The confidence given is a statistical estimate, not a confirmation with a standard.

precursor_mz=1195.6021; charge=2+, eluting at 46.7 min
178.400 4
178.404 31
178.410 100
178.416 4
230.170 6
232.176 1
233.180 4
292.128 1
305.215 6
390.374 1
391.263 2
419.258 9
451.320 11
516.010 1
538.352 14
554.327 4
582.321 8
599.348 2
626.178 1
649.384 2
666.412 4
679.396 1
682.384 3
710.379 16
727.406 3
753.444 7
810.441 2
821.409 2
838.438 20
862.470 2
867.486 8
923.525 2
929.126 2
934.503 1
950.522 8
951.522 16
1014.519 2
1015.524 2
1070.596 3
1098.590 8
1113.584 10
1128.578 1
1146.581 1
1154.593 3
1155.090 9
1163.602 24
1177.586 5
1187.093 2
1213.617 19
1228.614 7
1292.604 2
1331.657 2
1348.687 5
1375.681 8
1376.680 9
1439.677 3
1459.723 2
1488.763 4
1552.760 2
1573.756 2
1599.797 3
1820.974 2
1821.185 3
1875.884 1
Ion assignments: prec-CH4SO++ 1163.602, b4 838.438, b7 1213.617, b5 951.522, b3 710.379, y2 538.352, y1 451.320, y7-CH4SO 1113.584, b1 419.258, b8 1376.680, y9-CH4SO 1375.681, b2 582.321, b6 1098.590, y6-CH4SO 950.522, y5 867.486, y4 753.444, y8-CH4SO 1228.614, tag ion 305.215, y7 1177.586, a8 1348.687, a2 554.327, y3 666.412, y10-CH4SO 1488.763, a3 682.384, y9 1439.677, a6 1070.596, prec-NH3++ 1187.093, y8 1292.604, y3-NH3 649.384, a1 391.263, a4 810.441, b9-CH4SO 1459.723, b10-CH4SO 1573.756, b4-NH3 821.409, a5 923.525, y6 isotope 1015.524, y10 1552.760, y6 1014.519, b13-CH4SO 1875.884, b5-NH3 934.503
Sequence: [TMTpro]-NYQQLFDYM[Oxidation]NSQSK[TMTpro] 0.99
Modified residues: a TMTpro tag on the N-terminus, oxidation on M9 and a TMTpro tag on K14
Elemental formula: C93[13C]14H162N22[15N]4O33S
Calculated monoisotopic mass: 2389.1869 Da
Precursor mass error: +1.1 ppm
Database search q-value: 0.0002
Order not shown by the fragments: none

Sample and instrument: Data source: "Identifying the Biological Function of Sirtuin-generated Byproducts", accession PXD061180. The sample comes from Homo sapiens. Recorded for this sample: strain: HCT116; material: cell lysate; extract: soluble fraction after 48-58 °C heat gradient; multiplexed treatments: water control, O-acetyl-ADP-ribose, ADP-ribose, nicotinamide, NAD, AMP (1 mM each). Cleaved with trypsin. For these measurements the instrument was Orbitrap Fusion Lumos and fragmentation was done by HCD.